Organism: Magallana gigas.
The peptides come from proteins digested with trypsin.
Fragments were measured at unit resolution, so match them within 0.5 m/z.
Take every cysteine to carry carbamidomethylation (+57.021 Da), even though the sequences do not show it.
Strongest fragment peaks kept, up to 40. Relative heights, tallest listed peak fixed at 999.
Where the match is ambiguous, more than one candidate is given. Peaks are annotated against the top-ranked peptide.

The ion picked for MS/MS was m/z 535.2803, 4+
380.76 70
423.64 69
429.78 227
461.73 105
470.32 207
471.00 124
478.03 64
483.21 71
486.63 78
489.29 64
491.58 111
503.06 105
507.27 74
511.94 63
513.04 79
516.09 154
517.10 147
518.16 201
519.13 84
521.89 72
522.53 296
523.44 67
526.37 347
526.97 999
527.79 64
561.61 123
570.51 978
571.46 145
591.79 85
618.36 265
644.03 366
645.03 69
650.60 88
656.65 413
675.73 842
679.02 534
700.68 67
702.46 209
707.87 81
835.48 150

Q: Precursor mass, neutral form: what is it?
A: 2137.092 Da, the result of (m/z minus 1.00728) times 4.

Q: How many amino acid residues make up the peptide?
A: Its length is 19 residues.

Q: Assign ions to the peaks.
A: y9++ (526.97), y10++ (570.51), y18+++ (675.73), y17+++ (656.65), y11++ (644.03), y16+++ (618.36), y11+++ (429.78), y8++ (470.32), y10+++ (380.76), y12++ (700.68), y4 (489.29)

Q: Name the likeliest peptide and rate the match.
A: NGDTHVDIFSLVHTLISNR (secure, 99%)